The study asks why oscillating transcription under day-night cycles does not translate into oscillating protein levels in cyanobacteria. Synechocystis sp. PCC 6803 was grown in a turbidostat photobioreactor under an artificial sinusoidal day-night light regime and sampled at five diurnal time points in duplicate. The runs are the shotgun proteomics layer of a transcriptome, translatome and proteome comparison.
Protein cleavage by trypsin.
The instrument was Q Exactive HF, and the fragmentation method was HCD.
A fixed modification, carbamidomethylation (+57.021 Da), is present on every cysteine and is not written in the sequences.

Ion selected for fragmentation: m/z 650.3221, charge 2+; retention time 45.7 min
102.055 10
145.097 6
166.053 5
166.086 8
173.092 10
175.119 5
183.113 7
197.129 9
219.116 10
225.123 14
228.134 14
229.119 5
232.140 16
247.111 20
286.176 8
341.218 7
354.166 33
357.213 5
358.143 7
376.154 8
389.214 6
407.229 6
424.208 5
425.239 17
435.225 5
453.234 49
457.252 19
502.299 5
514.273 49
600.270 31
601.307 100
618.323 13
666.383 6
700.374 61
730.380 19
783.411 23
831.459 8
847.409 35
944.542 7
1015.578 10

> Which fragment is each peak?
mz,ion
175.119,y(1)
232.140,y(2)
457.252,y(5)
514.273,y(6)
601.307,y(7)
700.374,y(8)
847.409,y(9)
424.208,y(9)++
225.123,b(2)
354.166,b(3)
453.234,b(4)
600.270,b(5)
783.411,y(9)-CH4SO
435.225,b(4)-H2O
197.129,a(2)
425.239,a(4)
618.323,parent-CH4SO++
219.116,internal VM(ox)-CO
229.119,internal EV
247.111,internal VM(ox)
358.143,internal EVM(ox)-H2O
376.154,internal EVM(ox)
102.055,E immonium

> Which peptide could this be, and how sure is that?
(pyro)-QLEVM(ox)VSGPGAGR 0.99
Looks chimeric with: TAIAIDTIINQK (2+), giving b(2) 173.092, b(3) 286.176, b(4) 357.213, y(3) 389.214, y(4) 502.299, y(7) 831.459, y(8) 944.542, y(9) 1015.578